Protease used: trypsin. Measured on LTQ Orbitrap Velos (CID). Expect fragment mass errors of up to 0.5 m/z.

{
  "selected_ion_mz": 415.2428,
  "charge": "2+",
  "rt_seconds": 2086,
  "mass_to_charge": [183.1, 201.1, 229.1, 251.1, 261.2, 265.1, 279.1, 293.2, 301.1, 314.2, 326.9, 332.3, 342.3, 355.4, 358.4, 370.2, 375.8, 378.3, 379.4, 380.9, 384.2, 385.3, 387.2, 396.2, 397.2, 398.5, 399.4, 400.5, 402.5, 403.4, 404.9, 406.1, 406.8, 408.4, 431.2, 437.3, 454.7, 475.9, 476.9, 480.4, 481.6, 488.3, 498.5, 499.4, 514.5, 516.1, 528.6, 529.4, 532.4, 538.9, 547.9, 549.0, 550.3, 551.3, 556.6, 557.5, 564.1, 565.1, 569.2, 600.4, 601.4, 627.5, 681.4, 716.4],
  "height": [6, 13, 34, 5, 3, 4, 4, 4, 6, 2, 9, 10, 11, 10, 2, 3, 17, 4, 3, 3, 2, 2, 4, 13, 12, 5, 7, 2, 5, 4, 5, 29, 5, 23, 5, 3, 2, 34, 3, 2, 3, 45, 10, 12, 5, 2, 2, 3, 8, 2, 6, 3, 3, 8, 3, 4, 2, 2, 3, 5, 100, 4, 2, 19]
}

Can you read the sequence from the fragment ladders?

Precursor (2+) at m/z 415.2428: neutral mass 828.471 Da.

The y ions, taken from the C-terminus, build up from water plus a proton (19.018):
y? 261.2: +242.2 = maybe E + L/I, or K/Q + N; order not shown
y? 332.3: +71.1 = A
y? 431.2: +98.9 = V
y? 488.3: +57.1 = G
y? 601.4: +113.1 = L/I
y? 716.4: +115.0 = D
MH+ - last y ion: 113.1 = L/I

b ladder, starting at 1.007 for a proton, read from the N-terminus:
b2 229.1: +228.1 = maybe D + L/I, or E + V, or M + P, or N + N; order not shown
b3 342.3: +113.2 = L/I

Partial sequence: LDLGVA(242.2 Da). L stands for leucine or isoleucine, which have the same mass.

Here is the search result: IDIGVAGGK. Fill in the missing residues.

GGK weighs 242.138, for the gap of 242.2.
The peptide's calculated mass is 828.471 Da.

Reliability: 0.99
Labelled peaks: 201.1 is a2; 229.1 is b2; 261.2 is y3; 332.3 is y4; 342.3 is b3; 406.1 is precursor-H2O++; 431.2 is y5; 480.4 is b5-H2O; 488.3 is y6; 551.3 is b6-H2O; 601.4 is y7; 716.4 is y8